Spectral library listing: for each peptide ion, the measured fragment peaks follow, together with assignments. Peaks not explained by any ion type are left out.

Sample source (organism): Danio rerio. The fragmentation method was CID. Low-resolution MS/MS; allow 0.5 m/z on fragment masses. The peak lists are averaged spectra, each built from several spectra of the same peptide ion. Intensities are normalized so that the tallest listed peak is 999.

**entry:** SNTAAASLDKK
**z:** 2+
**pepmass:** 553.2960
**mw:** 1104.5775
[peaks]
• 275.0  537 <a(3)>
• 303.0  120 <b(3)>
• 356.2  189 <b(4)-H2O>
• 390.2  138 <y(3)>
• 427.2  174 <b(5)-H2O>
• 452.8  430 <y(9) 2+>
• 498.2  228 <b(6)-H2O>
• 544.2  999 <prec-H2O 2+>
• 590.4  450 <y(5)>
• 591.4  150 <y(5) iso1>
• 643.4  132 <y(6)-H2O>
• 661.4  733 <y(6)>
• 662.4  284 <y(6) iso1>
• 698.4  172 <b(8)-H2O>
• 714.4  129 <y(7)-H2O>
• 732.4  953 <y(7)>
• 733.4  300 <y(7) iso1>
• 803.4  612 <y(8)>
• 804.4  270 <y(8) iso1>
• 813.4  235 <b(9)-H2O>
• 814.4  242 <b(9)-NH3>
• 831.4  373 <b(9)>
• 832.4  128 <b(9) iso1>
• 904.6  294 <y(9)>
• 905.4  159 <y(9) iso1>
Confidence: near certain, 99%

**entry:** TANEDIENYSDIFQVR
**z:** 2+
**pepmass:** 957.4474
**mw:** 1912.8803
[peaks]
• 402.0  414 <y(3)>
• 549.0  999 <y(4)>
• 644.0  184 <b(6)>
• 662.0  344 <y(5)>
• 777.2  384 <y(6)>
• 864.2  623 <y(7)>
• 865.2  253 <y(7) iso1>
• 870.0  260 <b(8)-NH3>
• 948.2  222 <prec-H2O 2+>
• 949.2  673 <prec-NH3 2+>
• 1027.4  678 <y(8)>
• 1050.2  169 <b(9)>
• 1141.4  486 <y(9)>
• 1252.4  200 <b(11) or y(10)-H2O>
• 1270.4  399 <y(10)>
• 1365.2  283 <b(12)>
• 1640.4  209 <b(14)>
Confidence: near certain, 99%

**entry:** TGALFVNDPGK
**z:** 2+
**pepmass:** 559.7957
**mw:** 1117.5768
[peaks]
• 230.0  247 <b(3)>
• 301.2  409 <y(3)>
• 315.2  150 <a(4) or y(6) 2+>
• 343.2  262 <b(4)>
• 416.2  260 <y(4)>
• 472.2  290 <b(5)-H2O>
• 481.2  420 <y(9) 2+>
• 490.2  229 <b(5)>
• 530.2  461 <y(5)>
• 531.2  147 <y(5) iso1>
• 550.8  142 <prec-H2O 2+>
• 629.4  933 <y(6)>
• 630.4  378 <y(6) iso1>
• 776.4  999 <y(7)>
• 777.6  395 <y(7) iso1>
• 800.4  122 <b(8)-H2O>
• 818.4  416 <b(8)>
• 819.4  208 <b(8) iso1>
• 889.4  244 <y(8)>
Confidence: near certain, 99%

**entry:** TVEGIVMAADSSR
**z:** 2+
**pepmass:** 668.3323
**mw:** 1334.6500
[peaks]
• 262.0  115 <y(2)>
• 349.2  214 <y(3)>
• 446.2  91 <y(4)-H2O>
• 464.2  729 <y(4)>
• 465.2  131 <y(4) iso1>
• 482.2  277 <b(5)-H2O>
• 483.2  91 <b(5)-H2O iso1>
• 500.2  135 <b(5)>
• 517.2  112 <y(5)-H2O>
• 535.2  538 <y(5)>
• 568.4  184 <y(11) 2+>
• 581.4  272 <b(6)-H2O>
• 582.4  93 <b(6)-H2O iso1>
• 599.4  183 <b(6)>
• 606.4  547 <y(6)>
• 659.4  999 <prec-H2O 2+>
• 712.4  247 <b(7)-H2O>
• 713.4  146 <b(7)-H2O iso1>
• 730.4  178 <b(7)>
• 737.4  637 <y(7)>
• 738.4  196 <y(7) iso1>
• 783.4  306 <b(8)-H2O>
• 784.4  171 <b(8)-H2O iso1>
• 801.4  240 <b(8)>
• 818.4  105 <y(8)-H2O>
• 836.4  838 <y(8)>
• 837.4  285 <y(8) iso1>
• 854.4  258 <b(9)-H2O>
• 855.4  174 <b(9)-H2O iso1>
• 872.4  255 <b(9)>
• 873.4  177 <b(9) iso1>
• 987.4  178 <b(10)>
• 988.6  120 <b(10) iso1>
• 1006.6  119 <y(10)>
• 1074.6  162 <b(11)>
• 1135.6  147 <y(11)>
• 1136.6  112 <y(11) iso1>
Confidence: near certain, 99%

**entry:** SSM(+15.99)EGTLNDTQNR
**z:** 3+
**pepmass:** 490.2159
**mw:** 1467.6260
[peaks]
• 289.2  54 <y(2)>
• 374.2  95 <y(6) 2+>
• 417.2  60 <y(3)>
• 430.8  108 <y(7) 2+>
• 484.4  999 <prec-H2O 3+>
• 518.4  82 <y(4)>
• 609.2  59 <b(6)>
• 633.4  57 <y(5)>
• 634.4  25 <y(5) iso1>
• 722.4  38 <b(7)>
• 747.4  71 <y(6)>
Confidence: near certain, 99%